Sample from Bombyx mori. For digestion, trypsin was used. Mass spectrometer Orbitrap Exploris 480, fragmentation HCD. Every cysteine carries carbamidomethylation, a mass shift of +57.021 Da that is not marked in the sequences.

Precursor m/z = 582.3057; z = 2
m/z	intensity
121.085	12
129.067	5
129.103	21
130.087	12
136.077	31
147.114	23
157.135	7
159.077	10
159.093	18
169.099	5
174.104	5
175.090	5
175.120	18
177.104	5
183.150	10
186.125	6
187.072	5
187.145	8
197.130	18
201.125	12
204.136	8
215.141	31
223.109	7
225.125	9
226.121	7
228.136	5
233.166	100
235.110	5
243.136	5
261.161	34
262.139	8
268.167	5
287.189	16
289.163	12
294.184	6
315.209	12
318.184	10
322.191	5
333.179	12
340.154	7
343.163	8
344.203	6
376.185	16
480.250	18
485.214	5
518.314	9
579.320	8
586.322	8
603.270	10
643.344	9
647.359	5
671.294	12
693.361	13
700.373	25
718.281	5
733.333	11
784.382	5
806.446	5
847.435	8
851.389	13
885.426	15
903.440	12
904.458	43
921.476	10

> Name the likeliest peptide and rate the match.
ELDLNVFADK (high)

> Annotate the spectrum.
mz,ion
147.114,y1
262.139,y2
333.179,y3
480.250,y4
579.320,y5
693.361,y6
806.446,y7
921.476,y8
243.136,b2
129.103,y1-H2O
130.087,y1-NH3
225.125,b2-H2O
340.154,b3-H2O
215.141,a2
318.184,int. VFA
343.163,int. DLN

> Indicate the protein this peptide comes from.
Unconventional prefoldin RPB5 interactor (A0A8R2AQG2), residues 31 to 40.